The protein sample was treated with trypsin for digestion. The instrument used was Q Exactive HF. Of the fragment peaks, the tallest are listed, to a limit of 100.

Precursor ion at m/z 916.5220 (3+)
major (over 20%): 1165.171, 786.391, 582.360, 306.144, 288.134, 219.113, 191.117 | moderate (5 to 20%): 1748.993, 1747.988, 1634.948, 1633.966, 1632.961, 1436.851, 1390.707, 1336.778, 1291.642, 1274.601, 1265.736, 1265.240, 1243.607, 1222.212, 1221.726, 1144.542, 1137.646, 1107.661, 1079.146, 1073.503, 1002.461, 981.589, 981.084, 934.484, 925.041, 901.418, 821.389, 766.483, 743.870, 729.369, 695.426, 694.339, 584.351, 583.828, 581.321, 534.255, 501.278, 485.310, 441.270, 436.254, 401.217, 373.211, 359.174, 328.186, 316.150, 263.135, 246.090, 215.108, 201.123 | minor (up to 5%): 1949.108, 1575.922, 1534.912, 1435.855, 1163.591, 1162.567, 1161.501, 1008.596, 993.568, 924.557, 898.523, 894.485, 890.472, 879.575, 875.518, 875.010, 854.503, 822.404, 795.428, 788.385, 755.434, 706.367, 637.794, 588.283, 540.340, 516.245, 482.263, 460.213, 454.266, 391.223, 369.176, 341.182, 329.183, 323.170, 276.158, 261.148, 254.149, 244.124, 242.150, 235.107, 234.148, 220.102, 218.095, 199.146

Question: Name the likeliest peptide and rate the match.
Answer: AFSIDGPVLVDVVVAKEELAIPPQIK - 0.99

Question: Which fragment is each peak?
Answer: 191.117 a2, 201.123 internal SI, 219.113 b2, 235.107 internal FS, 242.150 internal QI, 254.149 internal GPV, 288.134 b3-H2O, 306.144 b3, 316.150 internal SID, 323.170 internal PPQ, 328.186 internal LVD, 329.183 internal AKE, 369.176 internal DGPV, 401.217 b4-H2O, 436.254 internal IPPQ, 485.310 y4, 516.245 b5-H2O, 534.255 b5, 582.360 y5, 766.483 y7, 875.010 y16^2+, 875.518 y16^2+ 13C, 879.575 y8, 924.557 y17^2+, 981.084 y18^2+, 981.589 y18^2+ 13C, 1008.596 y9, 1079.146 y20^2+, 1107.661 y21^2+, 1137.646 y10, 1165.171 y22^2+, 1221.726 y23^2+, 1265.240 y24^2+, 1265.736 y11, 1336.778 y12, 1435.855 y13, 1436.851 y13 13C, 1534.912 y14, 1633.966 y15, 1748.993 y16